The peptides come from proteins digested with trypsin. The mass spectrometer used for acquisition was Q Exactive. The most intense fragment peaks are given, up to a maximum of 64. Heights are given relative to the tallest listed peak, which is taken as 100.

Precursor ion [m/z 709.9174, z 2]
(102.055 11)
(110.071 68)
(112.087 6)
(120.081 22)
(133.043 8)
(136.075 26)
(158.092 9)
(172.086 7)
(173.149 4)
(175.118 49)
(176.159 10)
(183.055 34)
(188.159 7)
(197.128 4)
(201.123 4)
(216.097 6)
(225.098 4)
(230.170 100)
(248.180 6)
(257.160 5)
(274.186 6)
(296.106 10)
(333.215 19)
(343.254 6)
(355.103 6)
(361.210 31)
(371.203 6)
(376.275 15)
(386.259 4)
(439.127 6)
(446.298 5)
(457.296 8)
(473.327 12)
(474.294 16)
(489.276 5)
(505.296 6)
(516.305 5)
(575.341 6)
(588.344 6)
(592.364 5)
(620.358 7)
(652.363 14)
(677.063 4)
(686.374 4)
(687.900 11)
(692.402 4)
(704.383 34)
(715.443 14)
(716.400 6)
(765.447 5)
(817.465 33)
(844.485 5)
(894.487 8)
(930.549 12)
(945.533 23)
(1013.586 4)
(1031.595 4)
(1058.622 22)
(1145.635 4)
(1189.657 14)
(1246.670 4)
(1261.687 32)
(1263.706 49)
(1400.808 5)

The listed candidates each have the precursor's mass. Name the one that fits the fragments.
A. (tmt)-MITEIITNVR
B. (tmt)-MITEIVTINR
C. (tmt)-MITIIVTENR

Candidate A. Matched b and y ions stand at 15 for A, 10 for B and 7 for C.

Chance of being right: 99%
Peak annotations:
mz,ion
175.12,y1
274.19,y2
489.28,y4
715.44,y6
844.49,y7
945.53,y8
1058.62,y9
361.21,b1
474.29,b2
575.34,b3
704.38,b4
817.47,b5
930.55,b6
1031.60,b7
1145.64,b8
158.09,y1-NH3
257.16,y2-NH3
371.20,y3-NH3
686.37,b4-H2O
1013.59,b7-H2O
333.22,a1
446.30,a2
102.06,immonium E
112.09,immonium R-NH3
230.17,intact tag